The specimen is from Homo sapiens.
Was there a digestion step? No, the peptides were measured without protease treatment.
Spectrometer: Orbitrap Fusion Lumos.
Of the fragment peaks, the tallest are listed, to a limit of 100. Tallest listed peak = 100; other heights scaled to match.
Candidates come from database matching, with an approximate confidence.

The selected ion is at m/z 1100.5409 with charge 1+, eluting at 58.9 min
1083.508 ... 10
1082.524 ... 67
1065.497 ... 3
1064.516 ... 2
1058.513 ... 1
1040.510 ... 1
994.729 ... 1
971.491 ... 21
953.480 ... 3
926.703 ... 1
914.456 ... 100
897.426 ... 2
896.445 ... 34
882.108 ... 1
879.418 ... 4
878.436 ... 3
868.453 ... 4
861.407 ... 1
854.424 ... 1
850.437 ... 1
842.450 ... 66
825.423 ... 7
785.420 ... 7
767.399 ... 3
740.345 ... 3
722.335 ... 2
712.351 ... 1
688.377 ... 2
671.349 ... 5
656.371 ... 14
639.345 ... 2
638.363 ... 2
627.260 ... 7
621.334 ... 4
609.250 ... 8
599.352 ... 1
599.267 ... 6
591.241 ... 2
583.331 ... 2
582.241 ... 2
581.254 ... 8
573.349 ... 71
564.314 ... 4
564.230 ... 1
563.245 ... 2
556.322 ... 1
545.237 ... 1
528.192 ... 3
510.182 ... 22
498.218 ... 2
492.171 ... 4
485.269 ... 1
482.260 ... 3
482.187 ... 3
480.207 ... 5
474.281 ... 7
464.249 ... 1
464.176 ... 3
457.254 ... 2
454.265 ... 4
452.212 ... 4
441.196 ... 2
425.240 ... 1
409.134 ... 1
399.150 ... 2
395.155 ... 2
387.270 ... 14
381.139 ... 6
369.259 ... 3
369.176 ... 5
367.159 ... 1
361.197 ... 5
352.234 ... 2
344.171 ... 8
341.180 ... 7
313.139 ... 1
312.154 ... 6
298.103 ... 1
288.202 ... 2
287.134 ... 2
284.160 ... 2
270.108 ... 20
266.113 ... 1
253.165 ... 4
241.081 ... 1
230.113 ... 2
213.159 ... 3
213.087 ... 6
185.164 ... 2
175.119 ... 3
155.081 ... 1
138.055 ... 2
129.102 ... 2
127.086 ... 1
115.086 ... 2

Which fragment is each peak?
  361.197 y2 +RW
  474.281 y3 +L
  573.349 y4 +V
  688.377 y5 +D
  842.450 y7 +GP
  971.491 y8 +E
  528.192 b5
  627.260 b6 +V
  740.345 b7 +L
  896.445 b8 +R
  556.322 y4-NH3
  671.349 y5-NH3
  825.423 y7-NH3
  953.480 y8-H2O
  395.155 b4-H2O
  510.182 b5-H2O
  609.250 b6-H2O
  722.335 b7-H2O
  878.436 b8-H2O
  879.418 b8-NH3
  599.267 a6
  712.351 a7
  868.453 a8
  1082.524 precursor-H2O
  1083.508 precursor-NH3
  127.086 GP-CO internal
  155.081 GP internal
  185.164 VL-CO internal
  213.087 PD internal
  213.159 VL internal
  270.108 GPD internal
  312.154 PDV internal
  369.176 GPDV internal
  369.259 VLR internal
  399.150 EGPD internal
  425.240 PDVL internal

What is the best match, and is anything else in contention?
EEGPDVLRW (secure)

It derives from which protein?
Protein transport protein Sec23A (SEC23A, Q15436), residues 537 to 545 (shared; other genes: 1).

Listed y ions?
y2, y3, y4, y5, y7 and y8.